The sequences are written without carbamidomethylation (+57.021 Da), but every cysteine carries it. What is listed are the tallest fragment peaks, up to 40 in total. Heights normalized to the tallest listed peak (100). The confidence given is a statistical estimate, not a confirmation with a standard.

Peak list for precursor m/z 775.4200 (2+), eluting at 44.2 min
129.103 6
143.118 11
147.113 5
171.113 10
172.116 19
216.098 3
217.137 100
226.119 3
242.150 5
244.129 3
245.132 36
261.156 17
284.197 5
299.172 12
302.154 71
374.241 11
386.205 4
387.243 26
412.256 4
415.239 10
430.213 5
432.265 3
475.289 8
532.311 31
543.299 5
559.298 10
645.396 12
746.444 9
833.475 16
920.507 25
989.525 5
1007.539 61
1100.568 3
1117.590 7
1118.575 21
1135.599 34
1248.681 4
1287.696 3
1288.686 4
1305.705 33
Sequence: MIGLQSSSTLGTLNK [0.99]
Theoretical neutral mass: 1548.8181 Da
Mass error: +4.7 ppm
Intensity explained: 95%
Bond coverage: 13 of 14
From protein: ATPase PAAT (PAAT, Q9H8K7)
Protein positions: 237-251
Species: Homo sapiens
Ions assigned:
y1: 147.113
y2: 261.156
y3: 374.241
y4: 475.289
y5: 532.311
y6: 645.396
y7: 746.444
y8: 833.475
y9: 920.507
y10: 1007.539
y11: 1135.599
y12: 1248.681
y13: 1305.705
b2: 245.132
b3: 302.154
b4: 415.239
b5: 543.299
y1-H2O: 129.103
y2-NH3: 244.129
y10-H2O: 989.525
y11-H2O: 1117.590
y11-NH3: 1118.575
y11-H2O++: 559.298
y13-H2O: 1287.696
y13-NH3: 1288.686
a2: 217.137
a4: 387.243
int(IG-CO): 143.118
int(IG): 171.113
int(QS): 216.098
int(LQ): 242.150
int(IGL): 284.197
int(GLQ): 299.172
int(GLQS): 386.205
int(IGLQ): 412.256

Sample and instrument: Species: Homo sapiens. Ion dissociation was performed by HCD.